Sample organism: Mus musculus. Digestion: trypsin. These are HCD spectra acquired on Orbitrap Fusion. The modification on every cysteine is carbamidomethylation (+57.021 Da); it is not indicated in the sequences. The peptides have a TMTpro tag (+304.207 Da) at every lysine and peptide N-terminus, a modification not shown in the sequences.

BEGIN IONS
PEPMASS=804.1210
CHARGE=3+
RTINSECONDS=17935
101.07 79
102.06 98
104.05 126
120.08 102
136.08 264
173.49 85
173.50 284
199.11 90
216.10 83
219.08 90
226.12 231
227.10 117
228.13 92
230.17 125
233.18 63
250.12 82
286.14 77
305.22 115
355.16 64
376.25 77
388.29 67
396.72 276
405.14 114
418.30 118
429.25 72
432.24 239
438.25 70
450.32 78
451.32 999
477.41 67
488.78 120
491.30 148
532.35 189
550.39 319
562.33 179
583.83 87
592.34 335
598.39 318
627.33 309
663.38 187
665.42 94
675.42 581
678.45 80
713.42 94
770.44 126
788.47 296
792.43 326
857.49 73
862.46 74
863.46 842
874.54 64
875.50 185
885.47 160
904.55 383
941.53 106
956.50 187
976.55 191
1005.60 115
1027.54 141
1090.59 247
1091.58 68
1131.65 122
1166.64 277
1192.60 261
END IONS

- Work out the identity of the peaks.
  451.32 -> y1 | 550.39 -> y2 | 665.42 -> y3 | 941.53 -> y5 | 1166.64 -> y7 | 583.83 -> y7^2 | 376.25 -> b1 | 562.33 -> b2 | 675.42 -> b3 | 1131.65 -> b7 | 101.07 -> Imm-Q | 102.06 -> Imm-E | 120.08 -> Imm-F | 305.22 -> intact tag

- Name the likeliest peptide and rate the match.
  {"AWLISQQIPQFEDVK": 0.90}
Further peaks fit a co-eluting peptide: WTPVSMADLVTPEQVK/3 at m/z 803.79, with 592.34 -> b2 | 678.45 -> y3 | 904.55 -> y5 | 1005.60 -> y6 | 1192.60 -> b8